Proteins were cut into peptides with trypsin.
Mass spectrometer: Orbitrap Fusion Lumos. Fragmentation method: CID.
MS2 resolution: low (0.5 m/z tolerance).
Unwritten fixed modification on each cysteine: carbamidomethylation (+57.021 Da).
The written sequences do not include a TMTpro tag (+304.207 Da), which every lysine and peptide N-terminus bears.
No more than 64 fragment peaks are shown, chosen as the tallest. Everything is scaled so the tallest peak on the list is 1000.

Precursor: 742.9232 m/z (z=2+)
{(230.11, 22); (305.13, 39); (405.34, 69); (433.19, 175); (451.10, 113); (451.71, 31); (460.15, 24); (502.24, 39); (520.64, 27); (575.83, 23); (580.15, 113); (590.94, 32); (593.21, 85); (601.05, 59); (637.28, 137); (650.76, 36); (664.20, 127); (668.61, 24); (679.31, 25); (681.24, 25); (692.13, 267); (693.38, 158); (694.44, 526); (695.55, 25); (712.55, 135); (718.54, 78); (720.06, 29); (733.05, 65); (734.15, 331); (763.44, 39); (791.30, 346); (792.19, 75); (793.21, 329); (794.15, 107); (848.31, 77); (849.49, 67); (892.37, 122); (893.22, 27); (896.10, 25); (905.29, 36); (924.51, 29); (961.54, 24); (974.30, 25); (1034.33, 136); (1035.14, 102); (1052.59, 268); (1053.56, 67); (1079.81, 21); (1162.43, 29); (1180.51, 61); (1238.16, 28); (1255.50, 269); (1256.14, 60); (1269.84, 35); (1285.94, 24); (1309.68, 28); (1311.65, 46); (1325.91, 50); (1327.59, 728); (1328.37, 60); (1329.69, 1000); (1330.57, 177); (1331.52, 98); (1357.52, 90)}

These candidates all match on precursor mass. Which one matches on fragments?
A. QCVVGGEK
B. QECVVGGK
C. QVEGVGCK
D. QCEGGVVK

Answer: A

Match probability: 0.99
Interpreted peaks: b1 433.19, y1 451.10, y2 580.15, b2 593.21, y3 637.28, a3 664.20, b3 692.13, y4 694.44, y4 isotope 695.55, precursor-18^2+ 734.15, b4 791.30, b4 isotope 792.19, y5 793.21, y5 isotope 794.15, b5 848.31, y6 892.37, y6 isotope 893.22, b6 905.29, b7 1034.33, b7 isotope 1035.14, y7 1052.59, y7 isotope 1053.56